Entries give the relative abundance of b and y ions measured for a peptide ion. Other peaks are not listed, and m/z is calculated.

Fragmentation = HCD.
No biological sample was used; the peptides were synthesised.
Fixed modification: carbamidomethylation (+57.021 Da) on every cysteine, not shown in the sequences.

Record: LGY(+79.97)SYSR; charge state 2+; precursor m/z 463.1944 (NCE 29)
• (171.113) 80 b2
• (175.119) 30 y1
• (262.151) 50 y2
• (406.652) 100 y6^2+
• (414.142) 50 b3
• (425.214) 60 y3
• (512.246) 160 y4
• (755.276) 270 y5
• (812.297) 1000 y6

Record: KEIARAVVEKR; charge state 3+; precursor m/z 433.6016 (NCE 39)
• (175.119) 990 y1
• (258.145) 30 b2
• (303.214) 610 y2
• (351.219) 20 y6^2+
• (429.269) 30 y7^2+
• (432.257) 70 y3
• (464.788) 140 y8^2+
• (521.330) 520 y9^2+
• (531.325) 110 y4
• (585.851) 1000 y10^2+
• (598.367) 20 b5
• (630.393) 80 y5
• (701.430) 150 y6
• (768.473) 10 b7
• (867.541) 60 b8
• (996.584) 100 b9

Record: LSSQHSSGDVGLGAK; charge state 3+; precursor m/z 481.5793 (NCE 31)
• (147.113) 70 y1
• (201.123) 130 b2
• (218.150) 40 y2
• (275.171) 120 y3
• (388.255) 40 y4
• (445.277) 160 y5
• (450.196) 10 b9^2+
• (514.262) 360 y11^2+
• (544.345) 150 y6
• (578.291) 20 y12^2+
• (613.294) 50 b13^2+
• (621.807) 330 y13^2+
• (659.372) 20 y7
• (665.323) 1000 y14^2+
• (716.394) 80 y8
• (803.426) 140 y9
• (890.458) 250 y10
• (899.385) 30 b9
• (1027.517) 100 y11
• (1055.475) 20 b11

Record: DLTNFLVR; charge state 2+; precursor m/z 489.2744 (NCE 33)
• (175.119) 190 y1
• (229.118) 230 b2
• (274.187) 140 y2
• (330.166) 40 b3
• (387.271) 200 y3
• (534.340) 340 y4
• (648.383) 460 y5
• (749.430) 1000 y6

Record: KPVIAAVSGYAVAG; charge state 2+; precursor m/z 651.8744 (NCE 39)
• (147.076) 460 y2
• (226.155) 80 b2
• (246.145) 80 y3
• (325.223) 190 b3
• (340.229) 50 b7^2+
• (383.745) 20 b8^2+
• (412.255) 40 b9^2+
• (438.307) 190 b4
• (509.345) 210 b5
• (529.306) 10 b11^2+
• (580.382) 510 b6
• (679.450) 410 b7
• (766.482) 150 b8
• (823.504) 1000 b9
• (986.567) 580 b10
• (1057.604) 590 b11
• (1156.672) 30 b12

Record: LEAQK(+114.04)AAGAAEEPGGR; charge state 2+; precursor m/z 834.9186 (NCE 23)
• (175.119) 40 y1
• (243.134) 90 b2
• (289.162) 50 y3
• (314.171) 40 b3
• (386.215) 1000 y4
• (442.230) 220 b4
• (513.272) 90 b10^2+
• (515.257) 320 y5
• (614.307) 80 y12^2+
• (644.300) 190 y6
• (678.337) 250 y13^2+
• (684.367) 420 b5
• (713.855) 890 y14^2+
• (715.337) 490 y7
• (755.405) 410 b6
• (778.377) 200 y15^2+
• (786.374) 220 y8
• (826.442) 720 b7
• (843.396) 930 y9
• (883.463) 130 b8
• (914.433) 790 y10
• (954.500) 350 b9
• (985.470) 800 y11
• (1025.537) 140 b10
• (1154.580) 220 b11
• (1227.608) 250 y12
• (1283.623) 610 b12
• (1426.703) 30 y14

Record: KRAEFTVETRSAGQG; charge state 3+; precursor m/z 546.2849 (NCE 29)
• (204.098) 60 y2
• (261.119) 50 y3
• (316.679) 80 b5^2+
• (367.203) 350 b6^2+
• (403.194) 20 y8^2+
• (416.737) 350 b7^2+
• (452.728) 20 y9^2+
• (481.259) 200 b8^2+
• (485.283) 90 b4
• (531.783) 30 b9^2+
• (575.290) 70 y6
• (609.833) 120 b10^2+
• (632.352) 150 b5
• (653.349) 80 b11^2+
• (676.337) 320 y7
• (688.868) 420 b12^2+
• (717.378) 1000 b13^2+
• (733.399) 270 b6
• (781.408) 210 b14^2+
• (805.380) 620 y8
• (832.468) 110 b7
• (904.448) 160 y9
• (961.510) 40 b8